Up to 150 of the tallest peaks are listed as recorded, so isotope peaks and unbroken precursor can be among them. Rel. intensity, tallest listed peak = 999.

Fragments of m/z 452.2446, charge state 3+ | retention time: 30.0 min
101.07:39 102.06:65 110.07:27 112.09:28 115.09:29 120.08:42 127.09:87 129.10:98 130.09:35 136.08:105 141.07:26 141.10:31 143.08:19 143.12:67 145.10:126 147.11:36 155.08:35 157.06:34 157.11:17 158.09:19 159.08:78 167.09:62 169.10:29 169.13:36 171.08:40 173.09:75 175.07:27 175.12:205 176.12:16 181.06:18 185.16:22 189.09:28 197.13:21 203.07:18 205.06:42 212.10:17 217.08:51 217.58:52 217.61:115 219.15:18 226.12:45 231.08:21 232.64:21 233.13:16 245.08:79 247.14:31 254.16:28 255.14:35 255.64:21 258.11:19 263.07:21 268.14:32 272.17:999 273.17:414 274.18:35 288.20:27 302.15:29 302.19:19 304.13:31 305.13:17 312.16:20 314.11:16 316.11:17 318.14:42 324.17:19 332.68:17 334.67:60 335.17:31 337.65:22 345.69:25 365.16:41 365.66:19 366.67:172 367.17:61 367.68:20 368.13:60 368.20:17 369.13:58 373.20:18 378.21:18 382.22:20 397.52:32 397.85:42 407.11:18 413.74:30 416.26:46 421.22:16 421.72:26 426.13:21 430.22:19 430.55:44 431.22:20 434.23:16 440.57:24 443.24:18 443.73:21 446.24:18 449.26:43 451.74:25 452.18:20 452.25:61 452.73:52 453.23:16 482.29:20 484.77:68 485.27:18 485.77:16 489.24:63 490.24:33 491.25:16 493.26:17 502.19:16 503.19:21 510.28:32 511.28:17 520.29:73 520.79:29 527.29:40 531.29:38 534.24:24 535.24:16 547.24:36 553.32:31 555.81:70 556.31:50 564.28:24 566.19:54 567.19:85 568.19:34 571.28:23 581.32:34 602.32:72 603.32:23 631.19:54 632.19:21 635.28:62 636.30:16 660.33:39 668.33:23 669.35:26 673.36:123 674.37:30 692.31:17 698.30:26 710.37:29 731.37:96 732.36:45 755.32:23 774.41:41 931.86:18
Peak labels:
175.12: y1
288.20: y2
416.26: y3
602.32: y4
673.36: y5
774.41: y6
382.22: b3
510.28: b4
255.64: b4^2
581.32: b5
157.11: y1-18
158.09: y1-17
268.14: b2-17
493.26: b4-17
564.28: b5-17
332.68: b6-18^2
368.20: b7-18^2
101.07: a1
553.32: a5
446.24: parent-18^3
112.09: imm R-17
176.12: y1 isotope
511.28: b4 isotope
603.32: y4 isotope
674.37: y5 isotope
Likeliest peptide: QRPQATAE(cam)QIR, 0.40
Precursor neutral mass: 1353.712 Da

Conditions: The sample was sourced from Homo sapiens. Sample details: material: CD4+ T helper cells (TH0 culture); treatment: UV crosslinking; extract: oligo-dT RNA interactome capture eluate, RNase treated. The digestion used trypsin. MS instrument: Q Exactive HF | fragmentation: HCD.